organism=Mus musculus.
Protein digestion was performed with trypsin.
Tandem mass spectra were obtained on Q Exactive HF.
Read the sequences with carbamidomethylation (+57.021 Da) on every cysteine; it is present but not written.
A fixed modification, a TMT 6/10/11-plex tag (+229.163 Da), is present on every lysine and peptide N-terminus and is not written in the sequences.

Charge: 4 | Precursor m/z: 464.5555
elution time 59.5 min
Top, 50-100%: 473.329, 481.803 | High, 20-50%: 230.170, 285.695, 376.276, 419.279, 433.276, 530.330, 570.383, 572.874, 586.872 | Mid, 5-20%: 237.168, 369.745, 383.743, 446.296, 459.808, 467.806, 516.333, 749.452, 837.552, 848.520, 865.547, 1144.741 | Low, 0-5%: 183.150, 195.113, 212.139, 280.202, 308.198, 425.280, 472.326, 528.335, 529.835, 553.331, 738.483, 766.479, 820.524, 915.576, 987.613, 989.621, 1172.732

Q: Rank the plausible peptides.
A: PSRPVVPPLIPPK (very strong, 99%)

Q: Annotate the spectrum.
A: 195.11 [internal-PP], 230.17 [cleaved tag], 237.17 [y2^2+], 285.70 [y3^2+], 308.20 [internal-PPL], 376.28 [y1], 383.74 [b5^2+], 433.28 [b6^2+], 473.33 [y2], 481.80 [b7^2+], 530.33 [b8^2+], 553.33 [b3-NH3], 570.38 [y3], 586.87 [b9^2+], 738.48 [a5], 749.45 [b5-NH3], 766.48 [b5], 837.55 [a6], 848.52 [b6-NH3], 865.55 [b6], 1144.74 [a9], 1172.73 [b9]

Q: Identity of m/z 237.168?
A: The signal at m/z 237.168 is annotated y2^2+: the last 2 residues (PK), charge 2+.

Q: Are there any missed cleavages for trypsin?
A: None were missed.

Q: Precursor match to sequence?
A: Compared with the calculated m/z (464.5538), the error amounts to +3.7 ppm.